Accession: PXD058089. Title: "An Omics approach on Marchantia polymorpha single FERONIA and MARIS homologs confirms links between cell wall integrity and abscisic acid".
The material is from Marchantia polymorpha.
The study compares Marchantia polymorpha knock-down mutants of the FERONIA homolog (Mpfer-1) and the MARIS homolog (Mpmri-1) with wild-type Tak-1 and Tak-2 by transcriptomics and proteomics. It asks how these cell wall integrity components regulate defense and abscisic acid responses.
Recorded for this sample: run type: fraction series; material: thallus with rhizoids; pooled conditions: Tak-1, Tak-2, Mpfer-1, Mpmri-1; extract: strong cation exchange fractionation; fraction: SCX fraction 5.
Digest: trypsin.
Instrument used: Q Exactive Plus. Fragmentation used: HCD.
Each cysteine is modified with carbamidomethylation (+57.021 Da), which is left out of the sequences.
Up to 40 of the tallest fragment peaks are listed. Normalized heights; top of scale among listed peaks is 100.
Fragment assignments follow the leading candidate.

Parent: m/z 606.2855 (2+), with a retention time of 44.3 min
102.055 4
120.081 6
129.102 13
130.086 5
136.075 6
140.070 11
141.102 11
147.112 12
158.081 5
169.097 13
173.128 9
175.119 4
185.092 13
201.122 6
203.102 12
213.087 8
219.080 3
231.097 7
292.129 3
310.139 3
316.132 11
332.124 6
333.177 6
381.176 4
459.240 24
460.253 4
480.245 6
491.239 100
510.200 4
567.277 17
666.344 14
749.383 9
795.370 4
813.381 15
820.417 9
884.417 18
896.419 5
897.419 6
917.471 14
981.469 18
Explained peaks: 147.112 = y1 +K, 333.177 = y3 +GE, 480.245 = y4 +F, 567.277 = y5 +S, 666.344 = y6 +V, 813.381 = y7 +M[Oxidation], 884.417 = y8 +A, 981.469 = y9 +P, 491.239 = y9(2+), 231.097 = b2 +ET, 129.102 = y1-H2O, 130.086 = y1-NH3, 749.383 = y7-CH4SO, 795.370 = y7-H2O, 820.417 = y8-CH4SO, 917.471 = y9-CH4SO, 459.240 = y9-CH4SO(2+), 213.087 = b2-H2O, 310.139 = b3-H2O, 381.176 = b4-H2O, 102.055 = a1, 203.102 = a2, 141.102 = int(PA-CO), 169.097 = int(PA), 219.080 = int(AM[Oxidation]), 292.129 = int(SFG), 316.132 = int(PAM[Oxidation]), 120.081 = imm(F)
Call: ETPAM[Oxidation]VSFGEK 0.99
Matched intensity: 82%; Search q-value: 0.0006; Protein: Uncharacterized protein (AXG93_209s1180, A0A176VHK3); Species: Marchantia polymorpha; Observed mass: 1210.556 Da; Residues whose order the peaks leave open: E1-T2, G9-E10